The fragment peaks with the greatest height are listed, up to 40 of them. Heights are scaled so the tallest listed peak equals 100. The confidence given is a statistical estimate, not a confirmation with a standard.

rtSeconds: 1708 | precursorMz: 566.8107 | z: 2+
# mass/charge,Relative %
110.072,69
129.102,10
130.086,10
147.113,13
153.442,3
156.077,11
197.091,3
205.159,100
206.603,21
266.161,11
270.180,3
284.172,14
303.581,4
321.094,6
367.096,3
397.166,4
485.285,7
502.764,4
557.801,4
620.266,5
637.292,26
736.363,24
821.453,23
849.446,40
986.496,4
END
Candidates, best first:
1. IAHEAEVVHK [0.60]
2. another sequence or form [0.40]
Peaks accounted for: [(110.072, "immonium H"), (129.102, "y1-H2O"), (130.086, "y1-NH3"), (147.113, "y1"), (266.161, "y2-H2O"), (284.172, "y2"), (557.801, "precursor-H2O^2+"), (821.453, "a8"), (849.446, "b8"), (986.496, "b9")]

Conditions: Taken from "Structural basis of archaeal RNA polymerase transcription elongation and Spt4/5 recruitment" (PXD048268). organism=Pyrococcus furiosus. Experimental condition: strain: HisOnly; material: His-tag affinity eluate from cell lysate; genotype: plasmid expressing 6xHis-tag only; treatment: pulldown bait: His-tag only (control); time: 12 hours growth; medium: half-strength SME with yeast extract, peptone, pyruvate; setting: 95 °C, anaerobic. Protease used: trypsin. Note that the instrument was Q Exactive HF.